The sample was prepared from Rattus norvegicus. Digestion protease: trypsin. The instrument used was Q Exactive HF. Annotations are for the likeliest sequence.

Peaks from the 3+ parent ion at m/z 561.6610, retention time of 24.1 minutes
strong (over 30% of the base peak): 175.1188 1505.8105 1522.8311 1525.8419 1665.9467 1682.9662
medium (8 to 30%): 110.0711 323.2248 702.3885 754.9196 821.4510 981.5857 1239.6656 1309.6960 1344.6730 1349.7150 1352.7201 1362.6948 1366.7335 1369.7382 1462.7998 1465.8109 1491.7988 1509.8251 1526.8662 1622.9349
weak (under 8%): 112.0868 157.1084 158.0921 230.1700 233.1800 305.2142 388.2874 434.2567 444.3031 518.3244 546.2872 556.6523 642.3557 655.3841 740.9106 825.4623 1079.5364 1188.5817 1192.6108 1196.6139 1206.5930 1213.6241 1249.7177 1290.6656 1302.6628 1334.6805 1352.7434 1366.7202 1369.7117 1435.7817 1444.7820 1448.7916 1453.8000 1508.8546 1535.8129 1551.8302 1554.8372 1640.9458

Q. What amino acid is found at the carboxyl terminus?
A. Arginine (R).

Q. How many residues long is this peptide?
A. Residue count: 8.

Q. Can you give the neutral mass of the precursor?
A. First m/z − 1.00728, then × 3: 1681.961 Da.

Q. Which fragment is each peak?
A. 112.0868 (imm R-NH3), 157.1084 (y1-H2O), 158.0921 (y1-NH3), 175.1188 (y1), 305.2142 (whole tag), 434.2567 (b1), 444.3031 (y3), 702.3885 (y5), 981.5857 (b3), 1239.6656 (b5), 1249.7177 (y7), 1352.7434 (b6), 1508.8546 (b7), 1682.9662 (precursor)

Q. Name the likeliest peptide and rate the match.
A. [TMTpro]-EK[TMTpro]DEELRR - 95%